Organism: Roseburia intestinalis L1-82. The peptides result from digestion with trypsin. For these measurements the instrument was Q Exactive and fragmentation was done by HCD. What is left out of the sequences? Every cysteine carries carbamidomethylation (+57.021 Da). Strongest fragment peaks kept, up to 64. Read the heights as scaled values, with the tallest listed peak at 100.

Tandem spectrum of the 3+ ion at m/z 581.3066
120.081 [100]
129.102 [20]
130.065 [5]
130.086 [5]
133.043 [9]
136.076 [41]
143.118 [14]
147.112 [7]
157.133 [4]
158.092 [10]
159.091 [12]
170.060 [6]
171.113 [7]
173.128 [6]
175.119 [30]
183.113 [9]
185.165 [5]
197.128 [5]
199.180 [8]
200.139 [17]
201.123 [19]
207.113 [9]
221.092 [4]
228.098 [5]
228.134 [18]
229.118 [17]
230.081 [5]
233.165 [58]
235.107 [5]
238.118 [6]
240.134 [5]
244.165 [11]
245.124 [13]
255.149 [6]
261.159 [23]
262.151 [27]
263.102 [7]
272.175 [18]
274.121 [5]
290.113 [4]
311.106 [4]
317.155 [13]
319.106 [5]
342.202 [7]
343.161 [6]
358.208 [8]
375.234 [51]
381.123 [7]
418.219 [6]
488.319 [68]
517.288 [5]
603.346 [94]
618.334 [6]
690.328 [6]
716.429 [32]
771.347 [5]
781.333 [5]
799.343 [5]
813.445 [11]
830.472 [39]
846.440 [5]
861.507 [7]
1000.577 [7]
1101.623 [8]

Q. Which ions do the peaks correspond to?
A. 175.119 y1 +R, 262.151 y2 +S, 375.234 y3 +L, 488.319 y4 +I, 603.346 y5 +D, 716.429 y6 +L, 830.472 y7 +N, 1000.577 y9 +GL, 1101.623 y10 +T, 261.159 b2 +FL, 799.343 b7, 158.092 y1-17, 245.124 y2-17, 358.208 y3-17, 813.445 y7-17, 781.333 b7-18, 233.165 a2, 771.347 a7, 143.118 internal GL-28, 171.113 internal GL, 173.128 internal LS-28, 183.113 internal LS-18, 200.139 internal LN-28, 201.123 internal LS, 221.092 internal YG, 228.134 internal LN, 229.118 internal LD, 319.106 internal GCT, 342.202 internal LDI, 343.161 internal NLD, 381.123 internal YGC, 120.081 imm(F), 133.043 imm(C(cam)), 136.076 imm(Y)

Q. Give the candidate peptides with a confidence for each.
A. FLYGCTGLNLDILSR
Estimated confidence: firm, 99%